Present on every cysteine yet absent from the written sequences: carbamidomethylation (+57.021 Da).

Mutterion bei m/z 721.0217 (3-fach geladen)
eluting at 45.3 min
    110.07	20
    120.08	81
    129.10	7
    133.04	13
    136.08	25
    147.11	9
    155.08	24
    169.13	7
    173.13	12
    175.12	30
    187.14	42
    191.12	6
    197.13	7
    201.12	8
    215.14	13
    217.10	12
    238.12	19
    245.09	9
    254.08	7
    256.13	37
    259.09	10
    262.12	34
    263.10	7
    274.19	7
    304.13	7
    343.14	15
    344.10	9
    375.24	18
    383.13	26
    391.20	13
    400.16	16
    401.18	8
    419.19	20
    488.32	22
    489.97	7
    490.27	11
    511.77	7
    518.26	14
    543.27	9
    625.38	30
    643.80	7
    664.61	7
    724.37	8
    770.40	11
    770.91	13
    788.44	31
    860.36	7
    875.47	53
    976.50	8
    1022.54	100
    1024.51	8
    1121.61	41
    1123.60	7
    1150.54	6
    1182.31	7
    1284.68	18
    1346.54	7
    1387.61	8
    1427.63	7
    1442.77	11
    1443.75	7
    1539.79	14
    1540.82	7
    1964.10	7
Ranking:
- FNCSIPGTYVFSYHITVR (prob. 99%)
Chemical formula: C100H145N25O27S
Mass error: -1.4 ppm
Explained intensity: 72%
Measured neutral mass: 2160.043 Da
Residues the ladder does not order: F1-N2, C3-I5, G7-T8
Interpreted peaks:
    110.07	20 imm. H
    120.08	81 imm. F
    129.10	7 ?
    133.04	13 imm. C(cam)
    136.08	25 imm. Y
    147.11	9 ?
    155.08	24 internal PG
    169.13	7 ?
    173.13	12 internal SI-28
    175.12	30 y1
    187.14	42 internal IT-28
    191.12	6 ?
    197.13	7 internal IT-18
    201.12	8 internal SI
    215.14	13 internal IT
    217.10	12 ?
    238.12	19 internal PGT-18
    245.09	9 b2-17
    254.08	7 ?
    256.13	37 internal PGT
    259.09	10 ?
    262.12	34 b2
    263.10	7 ?
    274.19	7 y2
    304.13	7 ?
    343.14	15 ?
    344.10	9 ?
    375.24	18 y3
    383.13	26 ?
    391.20	13 ?
    400.16	16 ?
    401.18	8 ?
    419.19	20 internal PGTY
    488.32	22 y4
    489.97	7 ?
    490.27	11 ?
    511.77	7 y8^2
    518.26	14 internal PGTYV
    543.27	9 ?
    625.38	30 y5
    643.80	7 ?
    664.61	7 ?
    724.37	8 ?
    770.40	11 y13^2
    770.91	13 ?
    788.44	31 y6
    860.36	7 b8-17
    875.47	53 y7
    976.50	8 ?
    1022.54	100 y8
    1024.51	8 ?
    1121.61	41 y9
    1123.60	7 ?
    1150.54	6 ?
    1182.31	7 ?
    1284.68	18 y10
    1346.54	7 ?
    1387.61	8 ?
    1427.63	7 ?
    1442.77	11 y12
    1443.75	7 ?
    1539.79	14 y13
    1540.82	7 ?
    1964.10	7 ?

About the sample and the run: Sample details: run type: standard. MS/MS fragmentation: HCD. Sample: chemically synthesised peptides.